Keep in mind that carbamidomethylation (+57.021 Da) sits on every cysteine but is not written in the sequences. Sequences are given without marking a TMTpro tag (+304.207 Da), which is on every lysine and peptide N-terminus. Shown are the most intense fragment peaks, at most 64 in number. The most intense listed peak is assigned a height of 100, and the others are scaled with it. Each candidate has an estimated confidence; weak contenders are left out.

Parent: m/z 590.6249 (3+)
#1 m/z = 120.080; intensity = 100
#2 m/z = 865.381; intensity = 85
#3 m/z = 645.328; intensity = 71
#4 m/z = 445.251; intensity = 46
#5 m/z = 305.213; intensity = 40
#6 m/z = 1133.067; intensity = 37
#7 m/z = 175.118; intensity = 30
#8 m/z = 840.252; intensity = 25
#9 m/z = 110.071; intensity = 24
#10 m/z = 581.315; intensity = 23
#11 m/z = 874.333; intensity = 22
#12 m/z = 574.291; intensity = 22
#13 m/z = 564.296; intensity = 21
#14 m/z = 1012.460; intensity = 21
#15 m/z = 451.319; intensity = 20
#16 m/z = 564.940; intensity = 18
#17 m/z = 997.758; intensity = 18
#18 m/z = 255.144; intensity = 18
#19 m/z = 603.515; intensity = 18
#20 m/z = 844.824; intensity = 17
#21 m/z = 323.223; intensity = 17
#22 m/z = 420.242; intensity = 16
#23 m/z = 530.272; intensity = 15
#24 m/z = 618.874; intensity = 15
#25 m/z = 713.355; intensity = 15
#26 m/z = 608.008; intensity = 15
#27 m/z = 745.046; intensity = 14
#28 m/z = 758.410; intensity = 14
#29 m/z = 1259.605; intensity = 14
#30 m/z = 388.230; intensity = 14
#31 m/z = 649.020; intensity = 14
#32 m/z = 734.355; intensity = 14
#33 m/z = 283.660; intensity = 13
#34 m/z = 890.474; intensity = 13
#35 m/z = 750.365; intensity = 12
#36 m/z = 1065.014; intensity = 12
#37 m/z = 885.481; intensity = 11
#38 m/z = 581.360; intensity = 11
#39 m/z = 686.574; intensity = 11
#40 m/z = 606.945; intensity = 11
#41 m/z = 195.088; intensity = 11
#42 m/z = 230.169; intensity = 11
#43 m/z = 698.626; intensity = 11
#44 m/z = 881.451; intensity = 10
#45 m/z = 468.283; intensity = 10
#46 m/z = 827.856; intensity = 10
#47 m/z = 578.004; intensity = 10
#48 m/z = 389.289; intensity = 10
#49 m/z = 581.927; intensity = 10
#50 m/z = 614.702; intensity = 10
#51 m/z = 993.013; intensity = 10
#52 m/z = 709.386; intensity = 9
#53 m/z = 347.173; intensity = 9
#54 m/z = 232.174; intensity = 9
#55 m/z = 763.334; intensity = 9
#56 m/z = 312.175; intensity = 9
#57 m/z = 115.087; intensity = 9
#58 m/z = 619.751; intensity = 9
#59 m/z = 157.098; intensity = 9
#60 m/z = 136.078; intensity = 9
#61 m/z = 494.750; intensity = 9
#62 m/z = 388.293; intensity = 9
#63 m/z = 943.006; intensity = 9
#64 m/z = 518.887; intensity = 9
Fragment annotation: 175.12: y1+ +R, 388.23: y4+ +GGV, 445.25: y5+ +G, 574.29: y6+ +E, 645.33: y7+ +A, 758.41: y8+ +L, 420.24: b1+ +D, 564.30: b3+ +SG, 750.37: b5+ +EG, 865.38: b6+ +D, 1012.46: b7+ +F, 530.27: y11-H2O++, 120.08: immonium F, 305.21: intact tag
ID: DSGEGDFLAEGGGVR [confident]
PTMs: only the fixed ones; Calculated monoisotopic mass: 1768.8552 Da; Precursor error: -1.3 ppm; Intensity explained: 43%; Bond coverage: 10 of 14; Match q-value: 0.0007; Protein: Fibrinogen alpha chain (FGA, P02671); Observed mass: 1768.853 Da; Peptide ends: one end was not made by the enzyme

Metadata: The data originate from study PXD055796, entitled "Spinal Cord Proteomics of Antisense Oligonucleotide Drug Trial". The sample was obtained from Homo sapiens. Conditions of this sample: run type: fraction series; material: spinal cord tissue; extract: high-pH reversed-phase peptide fraction; fraction: 28. Protease used: trypsin. Instrument and fragmentation method: Orbitrap Astral, HCD.